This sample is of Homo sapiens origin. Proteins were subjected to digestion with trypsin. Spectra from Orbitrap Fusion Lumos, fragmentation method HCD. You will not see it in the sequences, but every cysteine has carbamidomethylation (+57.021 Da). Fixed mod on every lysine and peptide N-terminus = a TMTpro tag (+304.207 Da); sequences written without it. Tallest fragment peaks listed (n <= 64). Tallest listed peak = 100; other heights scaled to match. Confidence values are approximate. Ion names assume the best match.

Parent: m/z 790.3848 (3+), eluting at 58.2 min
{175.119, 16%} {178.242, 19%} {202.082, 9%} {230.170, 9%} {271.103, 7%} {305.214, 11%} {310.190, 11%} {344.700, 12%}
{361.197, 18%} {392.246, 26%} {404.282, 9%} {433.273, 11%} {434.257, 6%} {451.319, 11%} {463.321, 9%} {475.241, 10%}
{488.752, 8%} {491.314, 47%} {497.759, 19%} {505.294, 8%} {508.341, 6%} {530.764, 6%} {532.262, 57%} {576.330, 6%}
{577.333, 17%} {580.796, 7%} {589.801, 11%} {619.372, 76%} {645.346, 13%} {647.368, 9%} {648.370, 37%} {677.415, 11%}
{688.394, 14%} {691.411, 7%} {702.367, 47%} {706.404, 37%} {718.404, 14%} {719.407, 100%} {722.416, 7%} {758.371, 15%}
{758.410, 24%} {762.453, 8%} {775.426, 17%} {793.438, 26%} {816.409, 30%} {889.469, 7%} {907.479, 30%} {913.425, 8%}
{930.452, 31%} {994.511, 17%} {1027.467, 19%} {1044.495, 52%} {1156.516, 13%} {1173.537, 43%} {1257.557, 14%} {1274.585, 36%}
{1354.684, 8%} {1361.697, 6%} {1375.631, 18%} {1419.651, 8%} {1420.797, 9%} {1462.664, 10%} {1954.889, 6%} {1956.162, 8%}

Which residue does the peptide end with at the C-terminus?
R, that is, arginine.

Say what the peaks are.
y1 (175.119), int(SN) (202.082), cleaved tag (305.214), y2 (361.197), b1 (392.246), a2 (463.321), y3 (475.241), b2 (491.314), y4 (532.262), b3 (619.372), y5 (645.346), b4-H2O (688.394), y6 (702.367), b4 (706.404), b5-H2O (775.426), b5 (793.438), y7 (816.409), b6-H2O (889.469), b6 (907.479), y8-NH3 (913.425), y8 (930.452), b7 (994.511), y9-NH3 (1027.467), y9 (1044.495), y10-NH3 (1156.516), y10 (1173.537), y11-NH3 (1257.557), y11 (1274.585), y12 (1375.631), y13 (1462.664)

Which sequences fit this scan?
SVQSSNSTTENNNGLGNWR (0.99)

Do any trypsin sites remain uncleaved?
No, none.

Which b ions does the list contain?
b1, b2, b3, b4, b5, b6 and b7.

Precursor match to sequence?
By calculation the m/z is 790.3849, which means an error of -0.1 ppm.